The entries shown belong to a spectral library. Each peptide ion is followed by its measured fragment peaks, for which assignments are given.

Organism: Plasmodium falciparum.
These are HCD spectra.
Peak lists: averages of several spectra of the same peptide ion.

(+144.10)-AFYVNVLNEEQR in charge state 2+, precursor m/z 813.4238
110.071,26
129.102,10
136.076,28 <Imm-Y>
145.108,58 <tag ion>
156.077,7
158.092,12 <y1-NH3>
175.119,56 <y1>
186.124,8 <int VN-CO>
188.150,44 <a1>
199.108,6
212.103,5
214.119,15 <int VN>
216.099,5 <int NE-CO>
216.146,73 <b1>
226.119,6
227.103,4
228.134,11 <int LN>
228.182,5
240.098,5
244.093,9 <int NE>
244.178,12
258.193,6
263.139,5 <int YV>
268.141,5
269.125,7
283.144,7 <int FY-CO>
286.152,18 <y2-NH3>
291.215,37
303.178,61 <y2>
311.139,7 <int FY>
313.187,7 <int VNV>
327.203,7 <int NVL>
335.220,18 <a2>
348.237,7
357.177,5 <int LNE>
363.215,76 <b2>
373.136,6 <int NEE>
377.182,8 <int YVN>
382.177,5
388.268,7
397.182,5
432.220,22 <y3>
498.284,85 <a3>
526.279,100 <b3>
561.263,11 <y4>
597.353,12 <a4>
625.348,34 <b4>
658.279,11 <y5-NH3>
675.305,23 <y5>
739.391,43 <b5>
771.363,5 <y6-NH3>
788.390,44 <y6>
804.913,8 <p-NH3^2+>
838.460,19 <b6>
887.459,24 <y7>
897.440,7
984.476,12 <y8-NH3>
1001.502,77 <y8>
1012.469,8
1100.570,50 <y9>
1111.542,7
1263.633,32 <y10>
1410.701,26 <y11>
1481.740,37
Match probability: 99%

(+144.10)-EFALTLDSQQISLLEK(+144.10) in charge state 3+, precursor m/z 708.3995
110.072,9
129.066,5
129.103,7
133.087,11
136.076,22
145.109,16 <tag ion>
159.092,6
173.129,10 <int IS-CO>
175.072,4 <int DS-CO>
175.119,4
185.056,5 <int DS-H2O>
187.145,7 <int LT-CO>
197.129,7 <int LT-H2O>
198.088,4 <int SQ-H2O>
199.181,4
201.124,14 <int IS>
202.083,4
203.067,8 <int DS>
214.156,5 <int QI-CO>
215.140,10 <int LT>
216.099,15 <int SQ>
228.182,7
229.119,12 <int LD>
239.115,5
240.099,8
242.151,4 <int QI>
243.135,4 <int LE>
246.158,5 <a1>
257.126,6 <int QQ>
274.153,13 <b1>
291.216,100 <y1>
296.198,5
298.141,4
311.172,5
313.115,7 <int DSQ-H2O>
327.131,7
330.167,10 <int TLD>
331.125,4 <int DSQ>
344.158,4 <int SQQ>
344.694,6
348.238,6
387.239,4
401.237,6
402.248,23 <y2-H2O>
404.300,6
420.259,52 <y2>
421.222,15 <b2>
464.264,7 <a3>
492.259,67 <b3>
533.344,48 <y3>
577.350,10 <a4>
605.344,52 <b4>
639.330,4
646.429,17 <y4>
662.365,7
688.382,53 <b5-H2O>
706.394,28 <b5>
733.460,55 <y5>
801.468,10 <b6-H2O>
819.479,6 <b6>
846.545,17 <y6>
934.504,21 <b7>
974.606,4 <y7>
1021.538,5 <b8>
Match probability: 99%

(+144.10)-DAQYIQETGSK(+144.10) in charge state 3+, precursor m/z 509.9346
101.071,15 <Imm-Q>
102.055,13 <Imm-E>
110.072,14
129.103,22
130.087,15
136.076,47 <Imm-Y>
145.109,28 <tag ion>
147.113,21
175.120,12
200.140,5
228.183,6
230.199,5
241.083,8
242.151,5 <int IQ>
249.160,5
258.110,8 <int QE>
258.146,10
258.194,8
260.138,7 <b1>
276.157,7
291.216,54 <y1>
329.651,5
331.175,8 <b2>
348.202,8
374.240,4
378.249,25 <y2>
388.209,7 <y6-H2O^2+>
391.163,5
404.300,10
417.260,5 <y3-H2O>
431.239,14 <a3>
435.270,49 <y3>
444.234,5
445.254,5
457.230,5
459.234,100 <b3>
461.213,18
501.281,6
502.266,11
534.306,5
536.318,42 <y4>
558.339,7
575.257,12
578.808,9
594.303,28 <a4>
601.346,5
615.352,10
620.295,5
622.298,94 <b4>
631.307,5
647.349,11 <y5-H2O>
650.355,5
662.388,5
665.363,20 <y5>
735.383,16 <b5>
744.393,9
758.385,8
763.435,10
774.433,6
776.394,15 <y6-NH3>
793.420,7 <y6>
863.440,5 <b6>
875.480,21
876.520,13
Match probability: 99%